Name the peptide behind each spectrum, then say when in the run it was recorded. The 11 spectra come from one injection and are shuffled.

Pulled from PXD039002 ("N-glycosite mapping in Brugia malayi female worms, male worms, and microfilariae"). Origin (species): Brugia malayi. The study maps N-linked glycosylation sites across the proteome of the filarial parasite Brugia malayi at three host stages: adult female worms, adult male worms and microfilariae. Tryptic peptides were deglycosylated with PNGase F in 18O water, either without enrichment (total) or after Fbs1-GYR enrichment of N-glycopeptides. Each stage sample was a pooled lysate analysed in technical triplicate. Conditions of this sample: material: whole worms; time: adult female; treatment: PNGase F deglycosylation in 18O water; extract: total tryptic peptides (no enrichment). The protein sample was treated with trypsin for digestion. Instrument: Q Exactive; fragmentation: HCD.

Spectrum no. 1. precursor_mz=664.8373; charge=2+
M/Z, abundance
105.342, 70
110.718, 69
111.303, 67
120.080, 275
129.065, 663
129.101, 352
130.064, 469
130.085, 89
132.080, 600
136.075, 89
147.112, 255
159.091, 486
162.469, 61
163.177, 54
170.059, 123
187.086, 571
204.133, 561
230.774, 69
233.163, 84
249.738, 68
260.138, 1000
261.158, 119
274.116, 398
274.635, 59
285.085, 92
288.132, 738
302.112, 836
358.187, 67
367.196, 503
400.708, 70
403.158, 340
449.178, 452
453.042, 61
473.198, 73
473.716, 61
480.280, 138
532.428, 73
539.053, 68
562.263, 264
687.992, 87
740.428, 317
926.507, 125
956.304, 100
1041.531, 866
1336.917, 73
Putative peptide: TWDWFLIYGK
How sure: near certain
What each peak is: 120.080 = imm. F, 129.101 = y1-H2O+, 130.085 = y1-NH3+, 136.075 = imm. Y, 147.112 = y1+, 159.091 = imm. W, 204.133 = y2+, 233.163 = int FL-CO, 260.138 = a2+, 261.158 = int FL, 274.116 = int WD-CO, 288.132 = b2+, 302.112 = int WD, 367.196 = y3+, 403.158 = b3+, 449.178 = int DWF, 480.280 = y4+, 562.263 = int DWFL, 740.428 = y6+, 926.507 = y7+, 1041.531 = y8+
Retention time: 115.0 min

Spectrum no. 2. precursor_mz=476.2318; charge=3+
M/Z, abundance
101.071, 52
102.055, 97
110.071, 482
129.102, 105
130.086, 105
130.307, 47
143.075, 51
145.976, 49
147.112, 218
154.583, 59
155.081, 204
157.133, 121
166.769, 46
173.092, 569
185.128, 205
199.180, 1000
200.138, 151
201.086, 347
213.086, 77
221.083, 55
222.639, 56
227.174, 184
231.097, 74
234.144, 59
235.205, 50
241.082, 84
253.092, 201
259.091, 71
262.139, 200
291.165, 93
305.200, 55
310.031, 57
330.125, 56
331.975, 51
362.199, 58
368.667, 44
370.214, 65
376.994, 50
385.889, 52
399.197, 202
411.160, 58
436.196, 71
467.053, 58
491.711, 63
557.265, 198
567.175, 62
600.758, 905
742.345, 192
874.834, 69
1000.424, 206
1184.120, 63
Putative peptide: LIAEEEGQSAHDK
How sure: near certain
What each peak is: 101.071 = imm. Q, 102.055 = imm. E, 110.071 = imm. H, 129.102 = y1-H2O+, 130.086 = y1-NH3+, 147.112 = y1+, 157.133 = int IA-CO, 173.092 = int AE-CO, 185.128 = int IA, 199.180 = a2+, 201.086 = int AE, 227.174 = b2+, 231.097 = int EE-CO, 241.082 = int EE-H2O, 253.092 = int HD, 259.091 = int EE, 262.139 = y2+, 399.197 = y3+, 411.160 = int SAHD, 436.196 = y8++, 491.711 = y9-H2O++, 557.265 = y5+, 600.758 = y11++, 742.345 = y7+, 1000.424 = y9+
Retention time: 24.4 min

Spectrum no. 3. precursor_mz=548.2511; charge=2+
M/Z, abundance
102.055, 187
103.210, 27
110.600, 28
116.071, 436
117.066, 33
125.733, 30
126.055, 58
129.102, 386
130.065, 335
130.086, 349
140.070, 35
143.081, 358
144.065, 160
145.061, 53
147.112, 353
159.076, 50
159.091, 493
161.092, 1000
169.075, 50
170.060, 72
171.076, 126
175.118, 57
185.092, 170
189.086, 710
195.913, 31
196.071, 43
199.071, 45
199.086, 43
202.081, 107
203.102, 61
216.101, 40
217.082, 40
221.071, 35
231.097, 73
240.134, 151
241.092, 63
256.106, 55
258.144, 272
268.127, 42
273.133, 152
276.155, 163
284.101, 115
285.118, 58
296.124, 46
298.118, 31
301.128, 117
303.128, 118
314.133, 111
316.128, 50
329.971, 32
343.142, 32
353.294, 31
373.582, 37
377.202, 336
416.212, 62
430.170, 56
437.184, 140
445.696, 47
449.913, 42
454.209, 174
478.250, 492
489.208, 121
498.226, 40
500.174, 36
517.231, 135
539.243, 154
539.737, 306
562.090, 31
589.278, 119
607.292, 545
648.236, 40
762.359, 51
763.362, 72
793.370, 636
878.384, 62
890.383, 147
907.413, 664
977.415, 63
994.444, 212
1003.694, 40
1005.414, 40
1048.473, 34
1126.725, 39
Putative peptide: TSNWETTEK
How sure: near certain
What each peak is: 102.055 = imm. E, 129.102 = y1-H2O+, 130.086 = y1-NH3+, 147.112 = y1+, 159.091 = imm. W, 161.092 = a2+, 171.076 = b2-H2O+, 185.092 = int TT-H2O, 189.086 = b2+, 202.081 = int SN, 203.102 = int TT, 231.097 = int ET, 258.144 = y2-H2O+, 273.133 = int NW-CO, 276.155 = y2+, 285.118 = b3-H2O+, 298.118 = int WE-H2O, 301.128 = int NW, 303.128 = b3+, 316.128 = int WE, 377.202 = y3+, 430.170 = int NWE, 445.696 = y7-NH3++, 454.209 = y7++, 478.250 = y4+, 489.208 = b4+, 539.243 = prec-H2O++, 539.737 = prec-NH3++, 589.278 = y5-H2O+, 607.292 = y5+, 793.370 = y6+, 890.383 = y7-NH3+, 907.413 = y7+, 977.415 = y8-NH3+, 994.444 = y8+
Retention time: 26.6 min

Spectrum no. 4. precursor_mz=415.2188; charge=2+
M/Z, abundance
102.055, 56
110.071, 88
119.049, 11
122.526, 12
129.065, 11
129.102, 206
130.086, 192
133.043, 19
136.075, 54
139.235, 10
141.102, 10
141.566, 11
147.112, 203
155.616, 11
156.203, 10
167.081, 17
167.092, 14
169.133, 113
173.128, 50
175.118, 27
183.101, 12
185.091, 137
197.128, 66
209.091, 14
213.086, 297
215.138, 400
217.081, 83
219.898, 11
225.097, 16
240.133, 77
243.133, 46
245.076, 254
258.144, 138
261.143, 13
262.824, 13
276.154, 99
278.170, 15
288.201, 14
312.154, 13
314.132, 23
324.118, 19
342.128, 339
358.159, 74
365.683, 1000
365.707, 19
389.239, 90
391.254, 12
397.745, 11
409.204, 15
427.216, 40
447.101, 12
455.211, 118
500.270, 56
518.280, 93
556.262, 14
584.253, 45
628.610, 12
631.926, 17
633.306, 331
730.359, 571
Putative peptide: VPDELEK
How sure: near certain
What each peak is: 102.055 = imm. E, 129.102 = y1-H2O+, 130.086 = y1-NH3+, 147.112 = y1+, 169.133 = a2+, 185.091 = int PD-CO, 197.128 = b2+, 213.086 = int PD, 215.138 = int EL-CO, 217.081 = int DE-CO, 243.133 = int EL, 245.076 = int DE, 258.144 = y2-H2O+, 276.154 = y2+, 312.154 = b3+, 324.118 = int PDE-H2O, 342.128 = int PDE, 358.159 = int DEL, 365.683 = y6++, 389.239 = y3+, 455.211 = int PDEL, 500.270 = y4-H2O+, 518.280 = y4+, 584.253 = int PDELE, 633.306 = y5+, 730.359 = y6+
Retention time: 30.8 min

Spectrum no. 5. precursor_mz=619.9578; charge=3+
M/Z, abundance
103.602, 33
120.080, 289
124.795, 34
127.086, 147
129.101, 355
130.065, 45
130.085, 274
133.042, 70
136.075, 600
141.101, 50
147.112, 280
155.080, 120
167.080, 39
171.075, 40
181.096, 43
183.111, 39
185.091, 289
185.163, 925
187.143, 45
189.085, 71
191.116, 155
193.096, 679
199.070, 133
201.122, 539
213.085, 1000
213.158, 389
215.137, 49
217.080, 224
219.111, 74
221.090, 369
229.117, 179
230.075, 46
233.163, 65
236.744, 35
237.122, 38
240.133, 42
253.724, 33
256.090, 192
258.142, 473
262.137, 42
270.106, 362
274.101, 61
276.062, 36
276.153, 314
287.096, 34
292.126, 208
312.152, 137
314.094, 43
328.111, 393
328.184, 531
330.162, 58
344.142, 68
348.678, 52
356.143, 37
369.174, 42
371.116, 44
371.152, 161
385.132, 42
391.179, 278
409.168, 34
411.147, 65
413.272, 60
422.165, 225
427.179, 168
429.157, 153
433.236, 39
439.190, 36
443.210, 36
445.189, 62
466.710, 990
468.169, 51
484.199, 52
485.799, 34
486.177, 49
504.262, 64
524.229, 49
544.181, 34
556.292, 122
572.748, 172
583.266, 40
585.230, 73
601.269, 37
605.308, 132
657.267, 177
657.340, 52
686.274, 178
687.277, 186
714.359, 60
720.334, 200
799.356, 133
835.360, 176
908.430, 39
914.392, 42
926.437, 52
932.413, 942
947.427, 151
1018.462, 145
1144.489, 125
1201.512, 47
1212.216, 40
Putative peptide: IVDIDTGPDPDDTLDEK
How sure: near certain
What each peak is: 129.101 = y1-H2O+, 130.065 = y2-NH3++, 130.085 = y1-NH3+, 147.112 = y1+, 185.163 = a2+, 213.158 = b2+, 256.090 = int DTG-H2O, 258.142 = y2-H2O+, 270.106 = int GPD, 274.101 = int DTG, 276.153 = y2+, 312.152 = int IDT-H2O, 328.111 = int DPD, 328.184 = b3+, 330.162 = int IDT, 344.142 = int DID, 371.152 = int DTGP, 391.179 = y3+, 429.157 = int PDDT, 443.210 = int VDID, 445.189 = int DIDT, 466.710 = y8++, 504.262 = y4+, 556.292 = b5+, 572.748 = y10++, 605.308 = y5+, 657.267 = int PDDTLD, 657.340 = b6+, 714.359 = b7+, 720.334 = y6+, 835.360 = y7+, 908.430 = b9-H2O+, 926.437 = b9+, 932.413 = y8+, 1144.489 = y10+, 1201.512 = y11+
Probable second peptide in the scan: GYAFLTYC(cam)DK (2+), giving 221.090 = b2+, 262.137 = y2+, 292.126 = b3+, 422.165 = y3+, 439.190 = b4+, 585.230 = y4+, 686.274 = y5+, 799.356 = y6+
Retention time: 68.7 min

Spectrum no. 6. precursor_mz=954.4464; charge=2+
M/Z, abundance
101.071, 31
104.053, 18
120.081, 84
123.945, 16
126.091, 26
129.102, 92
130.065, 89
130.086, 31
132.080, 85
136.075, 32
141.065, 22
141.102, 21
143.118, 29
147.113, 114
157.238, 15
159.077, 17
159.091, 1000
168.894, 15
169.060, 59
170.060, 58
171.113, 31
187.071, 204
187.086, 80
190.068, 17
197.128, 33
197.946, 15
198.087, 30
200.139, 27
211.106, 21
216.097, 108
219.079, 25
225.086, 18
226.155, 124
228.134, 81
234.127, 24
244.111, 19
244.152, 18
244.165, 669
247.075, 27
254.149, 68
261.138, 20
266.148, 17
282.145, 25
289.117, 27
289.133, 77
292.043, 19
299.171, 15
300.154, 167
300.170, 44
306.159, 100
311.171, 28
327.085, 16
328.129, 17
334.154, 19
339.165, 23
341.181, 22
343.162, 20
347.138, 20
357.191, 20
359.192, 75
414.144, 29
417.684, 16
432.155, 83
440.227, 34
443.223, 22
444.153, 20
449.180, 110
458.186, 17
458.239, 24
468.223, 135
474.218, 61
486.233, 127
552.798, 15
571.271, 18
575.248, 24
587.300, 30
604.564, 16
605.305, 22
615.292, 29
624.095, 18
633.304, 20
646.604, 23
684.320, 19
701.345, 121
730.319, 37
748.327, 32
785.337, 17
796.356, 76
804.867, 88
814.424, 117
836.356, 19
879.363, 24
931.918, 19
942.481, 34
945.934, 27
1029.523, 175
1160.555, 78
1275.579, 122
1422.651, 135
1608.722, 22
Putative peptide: EGIWFDMSQLNLDDPK
How sure: near certain
What each peak is: 101.071 = imm. Q, 104.053 = imm. M, 120.081 = imm. F, 129.102 = y1-H2O+, 130.086 = y1-NH3+, 143.118 = int GI-CO, 147.113 = y1+, 159.077 = a2+, 159.091 = imm. W, 169.060 = b2-H2O+, 171.113 = int GI, 187.071 = b2+, 198.087 = int SQ-H2O, 200.139 = int LN-CO, 216.097 = int SQ, 219.079 = int MS, 226.155 = y2-H2O+, 228.134 = int LN, 244.165 = y2+, 247.075 = int DM, 282.145 = b3-H2O+, 300.154 = b3+, 300.170 = int IW, 306.159 = int WF-CO, 334.154 = int WF, 341.181 = y3-H2O+, 343.162 = int NLD, 347.138 = int MSQ, 357.191 = int GIW, 359.192 = y3+, 443.223 = int SQLN, 449.180 = int WFD, 458.186 = int NLDD, 458.239 = a4+, 468.223 = b4-H2O+, 474.218 = y4+, 486.233 = b4+, 587.300 = y5+, 605.305 = a5+, 615.292 = b5-H2O+, 633.304 = b5+, 684.320 = y6-NH3+, 701.345 = y6+, 730.319 = b6-H2O+, 748.327 = b6+, 796.356 = y13-NH3++, 804.867 = y13++, 814.424 = y7+, 879.363 = b7+, 942.481 = y8+, 945.934 = prec-NH3++, 1029.523 = y9+, 1160.555 = y10+, 1275.579 = y11+, 1422.651 = y12+, 1608.722 = y13+
Retention time: 112.9 min

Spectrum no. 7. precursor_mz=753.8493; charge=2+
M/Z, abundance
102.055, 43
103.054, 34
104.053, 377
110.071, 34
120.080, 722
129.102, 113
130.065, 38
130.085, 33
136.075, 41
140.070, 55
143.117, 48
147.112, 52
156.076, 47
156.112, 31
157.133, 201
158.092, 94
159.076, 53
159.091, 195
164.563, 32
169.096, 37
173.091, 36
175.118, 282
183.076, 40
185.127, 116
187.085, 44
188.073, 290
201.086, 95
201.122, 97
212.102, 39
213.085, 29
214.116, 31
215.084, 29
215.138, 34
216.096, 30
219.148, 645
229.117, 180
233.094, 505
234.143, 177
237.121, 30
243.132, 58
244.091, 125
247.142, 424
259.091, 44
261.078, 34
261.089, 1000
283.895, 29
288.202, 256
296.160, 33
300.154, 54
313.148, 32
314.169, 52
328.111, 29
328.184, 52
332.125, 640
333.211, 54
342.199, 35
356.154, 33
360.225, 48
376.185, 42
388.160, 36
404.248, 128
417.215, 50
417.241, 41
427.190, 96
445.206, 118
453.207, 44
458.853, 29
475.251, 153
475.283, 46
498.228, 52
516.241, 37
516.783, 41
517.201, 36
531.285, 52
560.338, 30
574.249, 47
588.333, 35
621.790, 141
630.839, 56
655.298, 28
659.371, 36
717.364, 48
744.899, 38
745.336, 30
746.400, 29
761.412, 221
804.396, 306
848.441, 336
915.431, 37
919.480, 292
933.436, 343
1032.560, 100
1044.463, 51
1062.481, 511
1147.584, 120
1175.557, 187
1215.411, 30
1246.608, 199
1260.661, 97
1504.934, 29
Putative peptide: MEALEESWNEIR
How sure: near certain
What each peak is: 102.055 = imm. E, 104.053 = imm. M, 157.133 = int AL-CO, 158.092 = y1-NH3+, 159.091 = imm. W, 173.091 = int EA-CO, 175.118 = y1+, 183.076 = int EA-H2O, 185.127 = int AL, 201.086 = int EA, 215.138 = int LE-CO, 216.096 = int NE-CO, 233.094 = a2+, 243.132 = int LE, 244.091 = int NE, 259.091 = int EE, 261.089 = b2+, 288.202 = y2+, 296.160 = int EAL-H2O, 314.169 = int EAL, 332.125 = b3+, 388.160 = int SWN, 417.215 = a4+, 417.241 = y3+, 445.206 = b4+, 517.201 = int ESWN, 531.285 = y4+, 574.249 = b5+, 717.364 = y5+, 745.336 = prec-NH3++, 804.396 = y6+, 915.431 = y7-H2O+, 933.436 = y7+, 1044.463 = y8-H2O+, 1062.481 = y8+, 1175.557 = y9+, 1246.608 = y10+
Probable second peptide in the scan: FVIDLASGGTAAAVSK (2+), giving 147.112 = y1+, 234.143 = y2+, 247.142 = b2+, 333.211 = y3+, 360.225 = b3+, 404.248 = y4+, 475.251 = b4+, 475.283 = y5+, 588.333 = b5+, 659.371 = b6+, 746.400 = b7+, 761.412 = y9+, 848.441 = y10+, 919.480 = y11+, 1032.560 = y12+, 1147.584 = y13+
Retention time: 77.8 min

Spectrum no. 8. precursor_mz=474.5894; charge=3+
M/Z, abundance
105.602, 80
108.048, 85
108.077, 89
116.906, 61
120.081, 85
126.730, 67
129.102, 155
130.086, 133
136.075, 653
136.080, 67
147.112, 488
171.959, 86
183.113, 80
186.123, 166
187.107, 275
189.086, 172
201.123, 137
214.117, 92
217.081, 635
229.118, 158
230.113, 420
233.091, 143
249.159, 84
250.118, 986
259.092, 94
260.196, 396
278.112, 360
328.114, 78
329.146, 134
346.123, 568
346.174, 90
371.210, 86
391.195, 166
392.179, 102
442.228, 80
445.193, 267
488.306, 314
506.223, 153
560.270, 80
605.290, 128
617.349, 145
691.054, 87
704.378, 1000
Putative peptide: NYIDVLSEEVIK
How sure: near certain
What each peak is: 129.102 = y1-H2O+, 130.086 = y1-NH3+, 136.075 = imm. Y, 147.112 = y1+, 183.113 = int LS-H2O, 189.086 = int SE-CO, 201.123 = int LS, 217.081 = int SE, 229.118 = int ID, 250.118 = a2+, 259.092 = int EE, 260.196 = y2+, 278.112 = b2+, 328.114 = int SEE-H2O, 346.123 = int SEE, 391.195 = b3+, 392.179 = int YID, 445.193 = int SEEV, 488.306 = y4+, 506.223 = b4+, 605.290 = b5+, 617.349 = y5+, 704.378 = y6+
Retention time: 96.8 min

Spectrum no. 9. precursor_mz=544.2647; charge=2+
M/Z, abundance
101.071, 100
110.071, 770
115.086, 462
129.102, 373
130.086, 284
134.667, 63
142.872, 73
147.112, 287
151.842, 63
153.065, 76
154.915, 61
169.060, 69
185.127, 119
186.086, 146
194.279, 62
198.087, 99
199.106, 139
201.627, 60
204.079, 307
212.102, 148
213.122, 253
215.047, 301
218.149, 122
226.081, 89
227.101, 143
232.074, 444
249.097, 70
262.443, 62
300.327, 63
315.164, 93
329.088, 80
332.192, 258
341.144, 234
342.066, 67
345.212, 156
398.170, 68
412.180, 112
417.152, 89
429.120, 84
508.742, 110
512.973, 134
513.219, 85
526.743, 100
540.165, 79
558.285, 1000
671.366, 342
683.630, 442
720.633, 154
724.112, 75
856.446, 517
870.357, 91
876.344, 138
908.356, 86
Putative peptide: AC(cam)GQLPENAK
How sure: near certain
What each peak is: 101.071 = imm. Q, 129.102 = y1-H2O+, 130.086 = y1-NH3+, 147.112 = y1+, 204.079 = a2+, 218.149 = y2+, 232.074 = b2+, 315.164 = y3-NH3+, 332.192 = y3+, 341.144 = int PEN, 412.180 = int PENA, 417.152 = b4+, 508.742 = y9++, 558.285 = y5+, 671.366 = y6+, 856.446 = y8+
Retention time: 24.4 min

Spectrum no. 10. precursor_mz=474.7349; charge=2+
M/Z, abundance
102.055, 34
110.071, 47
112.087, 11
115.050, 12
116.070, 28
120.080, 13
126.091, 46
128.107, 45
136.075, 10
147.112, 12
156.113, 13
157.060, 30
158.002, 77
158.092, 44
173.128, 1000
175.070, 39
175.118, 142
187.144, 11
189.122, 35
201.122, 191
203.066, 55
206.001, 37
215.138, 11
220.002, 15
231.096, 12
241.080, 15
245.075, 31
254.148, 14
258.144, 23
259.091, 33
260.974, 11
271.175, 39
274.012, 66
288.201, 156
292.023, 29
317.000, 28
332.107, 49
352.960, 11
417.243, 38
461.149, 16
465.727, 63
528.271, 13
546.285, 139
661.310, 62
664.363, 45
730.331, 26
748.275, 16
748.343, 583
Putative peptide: SLSDEEIR
How sure: near certain
What each peak is: 102.055 = imm. E, 112.087 = imm. R-NH3, 158.092 = y1-NH3+, 173.128 = a2+, 175.070 = int SD-CO, 175.118 = y1+, 201.122 = b2+, 203.066 = int SD, 231.096 = int EE-CO, 241.080 = int EE-H2O, 245.075 = int DE, 259.091 = int EE, 271.175 = y2-NH3+, 288.201 = y2+, 332.107 = int SDE, 417.243 = y3+, 461.149 = int SDEE, 465.727 = prec-H2O++, 528.271 = y4-H2O+, 546.285 = y4+, 661.310 = y5+, 730.331 = y6-H2O+, 748.343 = y6+
Retention time: 37.1 min

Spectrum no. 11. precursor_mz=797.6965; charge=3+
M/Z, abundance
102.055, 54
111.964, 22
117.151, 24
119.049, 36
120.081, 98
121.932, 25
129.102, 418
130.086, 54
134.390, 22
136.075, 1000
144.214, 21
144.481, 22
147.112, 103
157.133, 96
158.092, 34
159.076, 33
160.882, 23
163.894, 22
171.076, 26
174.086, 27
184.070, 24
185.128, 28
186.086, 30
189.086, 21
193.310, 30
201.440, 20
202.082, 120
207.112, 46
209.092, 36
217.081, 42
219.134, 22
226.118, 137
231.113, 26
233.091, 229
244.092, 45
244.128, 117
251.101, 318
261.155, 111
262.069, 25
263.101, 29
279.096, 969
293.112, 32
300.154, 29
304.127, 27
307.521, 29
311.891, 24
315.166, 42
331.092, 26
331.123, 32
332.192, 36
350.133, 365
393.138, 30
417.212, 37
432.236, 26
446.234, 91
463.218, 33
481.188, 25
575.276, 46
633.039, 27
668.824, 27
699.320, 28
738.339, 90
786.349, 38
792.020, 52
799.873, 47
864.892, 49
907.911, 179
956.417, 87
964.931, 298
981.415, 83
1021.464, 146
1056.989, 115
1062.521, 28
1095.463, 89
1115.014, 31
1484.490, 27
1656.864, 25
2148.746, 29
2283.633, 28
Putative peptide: YDALNSEFDKLNNEYENANK
How sure: near certain
What each peak is: 102.055 = imm. E, 120.081 = imm. F, 129.102 = y1-H2O+, 130.086 = y1-NH3+, 136.075 = imm. Y, 147.112 = y1+, 157.133 = int AL-CO, 158.092 = int NA-CO, 174.086 = int NS-CO, 184.070 = int NS-H2O, 185.128 = int AL, 186.086 = int NA, 189.086 = int SE-CO, 202.082 = int NS, 217.081 = int SE, 244.092 = int NE, 244.128 = y2-NH3+, 251.101 = a2+, 261.155 = y2+, 263.101 = int FD, 279.096 = b2+, 293.112 = int EY, 300.154 = int DAL, 315.166 = y3-NH3+, 331.123 = int NSE, 332.192 = y3+, 350.133 = b3+, 446.234 = y4+, 463.218 = b4+, 575.276 = y5+, 668.824 = y11++, 738.339 = y6+, 792.020 = prec-NH3+++, 799.873 = y13++, 907.911 = y15++, 956.417 = y16-NH3++, 964.931 = y16++, 981.415 = y8+, 1021.464 = y17++, 1056.989 = y18++, 1095.463 = y9+
Retention time: 75.4 min